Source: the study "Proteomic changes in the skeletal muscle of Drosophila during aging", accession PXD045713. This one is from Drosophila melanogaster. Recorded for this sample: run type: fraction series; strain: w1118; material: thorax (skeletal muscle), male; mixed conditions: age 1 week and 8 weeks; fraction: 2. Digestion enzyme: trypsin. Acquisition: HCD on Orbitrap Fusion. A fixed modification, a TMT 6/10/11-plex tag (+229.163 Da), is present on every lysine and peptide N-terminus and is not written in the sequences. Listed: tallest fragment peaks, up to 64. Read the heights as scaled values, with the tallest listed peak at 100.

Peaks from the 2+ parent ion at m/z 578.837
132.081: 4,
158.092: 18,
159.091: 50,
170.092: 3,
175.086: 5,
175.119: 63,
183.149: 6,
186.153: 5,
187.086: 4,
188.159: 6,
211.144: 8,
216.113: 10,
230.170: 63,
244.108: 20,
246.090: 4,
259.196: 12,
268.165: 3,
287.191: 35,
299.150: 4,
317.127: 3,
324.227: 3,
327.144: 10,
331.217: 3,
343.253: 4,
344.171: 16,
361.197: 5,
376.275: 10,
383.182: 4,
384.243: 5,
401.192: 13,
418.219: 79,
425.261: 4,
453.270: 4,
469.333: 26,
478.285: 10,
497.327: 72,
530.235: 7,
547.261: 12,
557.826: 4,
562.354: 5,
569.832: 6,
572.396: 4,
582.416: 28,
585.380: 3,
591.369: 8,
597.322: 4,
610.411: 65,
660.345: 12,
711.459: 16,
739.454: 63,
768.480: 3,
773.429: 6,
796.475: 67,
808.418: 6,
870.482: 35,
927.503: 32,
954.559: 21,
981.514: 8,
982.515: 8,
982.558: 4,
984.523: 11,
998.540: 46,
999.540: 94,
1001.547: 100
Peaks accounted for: 175.119 (y1+) | 361.197 (y2+) | 418.219 (y3+) | 547.261 (y4+) | 660.345 (y5+) | 773.429 (y6+) | 870.482 (y7+) | 287.191 (b1+) | 384.243 (b2+) | 497.327 (b3+) | 610.411 (b4+) | 739.454 (b5+) | 796.475 (b6+) | 982.558 (b7+) | 158.092 (y1-NH3+) | 344.171 (y2-NH3+) | 401.192 (y3-NH3+) | 530.235 (y4-NH3+) | 259.196 (a1+) | 469.333 (a3+) | 582.416 (a4+) | 711.459 (a5+) | 768.480 (a6+) | 954.559 (a7+) | 569.832 (p-H2O++) | 183.149 (internal-PL-CO) | 211.144 (internal-PL) | 216.113 (internal-GW-CO) | 244.108 (internal-GW) | 324.227 (internal-PLI) | 453.270 (internal-PLIE) | 159.091 (imm(W)) | 230.170 (cleaved tag)
Candidate: GPLIEGWR (confident)
PTMs: only the fixed ones; Molecular formula: C51[13C]4H86N13[15N]O13; Calculated mass: 1155.6603 Da; Cleavages seen: 7 of 7; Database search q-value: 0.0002; Measured neutral mass: 1155.659 Da; Residues the ladder does not order: none